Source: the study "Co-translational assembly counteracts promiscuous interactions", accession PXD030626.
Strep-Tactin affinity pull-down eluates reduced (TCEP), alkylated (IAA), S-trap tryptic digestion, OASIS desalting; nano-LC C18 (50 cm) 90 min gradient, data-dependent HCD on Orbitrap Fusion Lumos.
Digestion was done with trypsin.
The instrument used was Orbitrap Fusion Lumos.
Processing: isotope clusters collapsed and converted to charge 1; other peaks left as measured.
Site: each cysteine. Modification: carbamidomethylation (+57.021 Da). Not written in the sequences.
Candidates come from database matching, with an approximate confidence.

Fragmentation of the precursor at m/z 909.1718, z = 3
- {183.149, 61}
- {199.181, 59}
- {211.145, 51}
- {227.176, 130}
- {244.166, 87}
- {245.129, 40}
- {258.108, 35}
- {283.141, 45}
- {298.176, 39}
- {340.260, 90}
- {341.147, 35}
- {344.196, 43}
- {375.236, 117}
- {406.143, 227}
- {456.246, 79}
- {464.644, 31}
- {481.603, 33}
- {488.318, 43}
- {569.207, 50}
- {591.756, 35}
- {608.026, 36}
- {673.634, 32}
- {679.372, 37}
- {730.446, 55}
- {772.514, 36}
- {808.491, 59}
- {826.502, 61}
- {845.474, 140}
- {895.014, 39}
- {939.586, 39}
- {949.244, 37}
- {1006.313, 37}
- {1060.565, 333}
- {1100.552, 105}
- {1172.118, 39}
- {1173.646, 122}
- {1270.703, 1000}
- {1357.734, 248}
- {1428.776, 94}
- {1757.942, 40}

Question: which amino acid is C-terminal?
Residue: arginine (R).

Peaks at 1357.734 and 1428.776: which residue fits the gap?
The residue matching the gap of 71.042 is alanine (A), residue mass 71.037.

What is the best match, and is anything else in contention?
LLLLNTSAIQETASPLSQDELISLR
Match probability: 99%

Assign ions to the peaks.
  1270.703 y11+
  1060.565 y9+
  1357.734 y12+
  845.474 y7+
  227.176 b2+
  1173.646 y10+
  375.236 y3+
  1428.776 y13+
  340.260 b3+
  183.149 int. PL-CO
  826.502 b8+
  199.181 a2+
  808.491 b8-H2O+
  730.446 y6+
  211.145 int. PL
  488.318 y4+
  298.176 int. SPL
  939.586 b9+
  679.372 y12++
  258.108 int. QE

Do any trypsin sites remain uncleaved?
There are none.

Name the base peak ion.
The peak at m/z 1270.703 is the ion y11+, which here means the last 11 residues (PLSQDELISLR), charge 1+.